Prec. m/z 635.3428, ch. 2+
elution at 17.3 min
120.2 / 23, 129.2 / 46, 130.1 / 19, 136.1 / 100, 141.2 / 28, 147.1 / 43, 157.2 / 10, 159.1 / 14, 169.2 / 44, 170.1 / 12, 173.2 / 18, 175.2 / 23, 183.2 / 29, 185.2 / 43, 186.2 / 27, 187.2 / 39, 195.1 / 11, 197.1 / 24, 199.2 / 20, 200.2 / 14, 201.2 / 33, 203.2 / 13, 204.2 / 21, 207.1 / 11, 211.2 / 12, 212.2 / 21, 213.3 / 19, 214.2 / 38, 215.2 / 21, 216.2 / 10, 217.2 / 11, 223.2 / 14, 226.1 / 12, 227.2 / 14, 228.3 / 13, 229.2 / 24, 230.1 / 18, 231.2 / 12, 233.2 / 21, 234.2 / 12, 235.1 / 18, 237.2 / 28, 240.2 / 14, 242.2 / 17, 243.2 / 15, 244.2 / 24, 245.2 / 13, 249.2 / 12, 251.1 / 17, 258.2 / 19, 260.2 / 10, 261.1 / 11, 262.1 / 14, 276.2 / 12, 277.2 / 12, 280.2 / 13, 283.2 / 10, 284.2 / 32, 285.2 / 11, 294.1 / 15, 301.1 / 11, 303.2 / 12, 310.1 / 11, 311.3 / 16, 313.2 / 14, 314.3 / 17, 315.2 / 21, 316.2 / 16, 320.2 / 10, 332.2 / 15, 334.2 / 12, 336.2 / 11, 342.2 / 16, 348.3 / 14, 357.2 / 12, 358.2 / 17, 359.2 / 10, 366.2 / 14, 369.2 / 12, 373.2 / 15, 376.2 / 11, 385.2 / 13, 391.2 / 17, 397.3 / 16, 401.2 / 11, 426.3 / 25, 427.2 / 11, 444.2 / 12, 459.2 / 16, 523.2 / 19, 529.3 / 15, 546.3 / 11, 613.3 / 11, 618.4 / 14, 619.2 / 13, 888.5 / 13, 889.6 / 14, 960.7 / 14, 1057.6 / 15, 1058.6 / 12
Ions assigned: y1 +K at 147.1, y2 +G at 204.2, y3 +Q at 332.2, y5 +TI at 546.3, y8 +DIN at 888.5, b2 +VN at 214.2, b3 +P at 311.3, y1-H2O at 129.2, y2-NH3 at 187.2, b2-NH3 at 197.1, b3-NH3 at 294.1, a3 at 283.2
ID: VNPADINTIQGK
Confidence in the match: fairly confident
Modified residues: none; Formula: C54H92N16O19; Precursor error: -1.1 ppm; Cleavages seen: 7 of 11; Species: Apis mellifera; Precursor neutral mass: 1268.671 Da; Peptide ends: one end was not made by the enzyme; Residues whose order the peaks leave open: V1-N2, D5-N7, T8-I9

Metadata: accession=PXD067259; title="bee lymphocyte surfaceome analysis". Derived from Apis mellifera. Experimental condition: material: hemocytes; extract: cell-surface tryptic shaving peptides. The peptides result from digestion with trypsin. Peptides were fragmented with HCD and the spectra were recorded on Orbitrap Exploris 240. Expect fragment mass errors of up to 0.5 m/z.